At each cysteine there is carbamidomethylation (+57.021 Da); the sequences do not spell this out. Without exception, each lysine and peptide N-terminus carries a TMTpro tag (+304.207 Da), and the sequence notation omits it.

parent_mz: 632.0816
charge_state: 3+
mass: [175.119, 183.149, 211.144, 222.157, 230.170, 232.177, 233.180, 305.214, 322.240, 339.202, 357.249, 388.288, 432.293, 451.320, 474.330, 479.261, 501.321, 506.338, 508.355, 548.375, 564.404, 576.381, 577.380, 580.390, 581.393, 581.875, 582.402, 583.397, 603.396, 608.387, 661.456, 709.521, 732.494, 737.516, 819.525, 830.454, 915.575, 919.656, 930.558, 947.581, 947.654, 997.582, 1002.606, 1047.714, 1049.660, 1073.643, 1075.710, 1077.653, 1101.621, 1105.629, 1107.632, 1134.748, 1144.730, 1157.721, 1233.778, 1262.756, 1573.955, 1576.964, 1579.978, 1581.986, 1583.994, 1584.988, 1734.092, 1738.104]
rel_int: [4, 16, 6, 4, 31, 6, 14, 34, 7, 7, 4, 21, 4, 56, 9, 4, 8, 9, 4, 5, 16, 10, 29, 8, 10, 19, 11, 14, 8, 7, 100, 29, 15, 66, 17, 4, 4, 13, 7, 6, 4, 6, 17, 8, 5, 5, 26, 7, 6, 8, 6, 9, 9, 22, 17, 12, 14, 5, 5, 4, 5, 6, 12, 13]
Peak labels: 183.149 is int(PI-CO), 211.144 is int(PI), 305.214 is cleaved tag, 339.202 is int(PIQ), 451.320 is y1, 474.330 is b3^2, 564.404 is y2, 581.875 is b5^2, 608.387 is b6-H2O^2, 661.456 is y3, 709.521 is a1, 732.494 is y4, 737.516 is b1, 819.525 is y5, 919.656 is a3, 930.558 is y6-NH3, 947.581 is y6, 947.654 is b3, 1047.714 is a4, 1075.710 is b4, 1144.730 is b5-H2O, 1157.721 is y8, 1233.778 is b6
Shortlist:
- KPIQSAPLK, 0.99
Formula: C69[13C]21H155N15[15N]6O21; Theoretical neutral mass: 1893.2233 Da; Bonds covered: 7 of 8; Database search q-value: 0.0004; From protein: MICOS complex subunit MIC60 (IMMT, A0A9F2RAL8); Position in protein: 100-108; Species: Python bivittatus; Neutral mass: 1893.223 Da

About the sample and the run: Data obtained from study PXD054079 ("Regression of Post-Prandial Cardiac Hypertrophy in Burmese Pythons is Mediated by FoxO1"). Material from Python bivittatus was analysed. The sample: material: heart ventricle tissue; mixed: pooled feeding timepoints (TMT multiplex). The sample was digested using trypsin. Spectra were acquired on Q Exactive HF-X. Peaks come from MaxQuant's processed lists, in which most multiply charged fragments are given as 1+.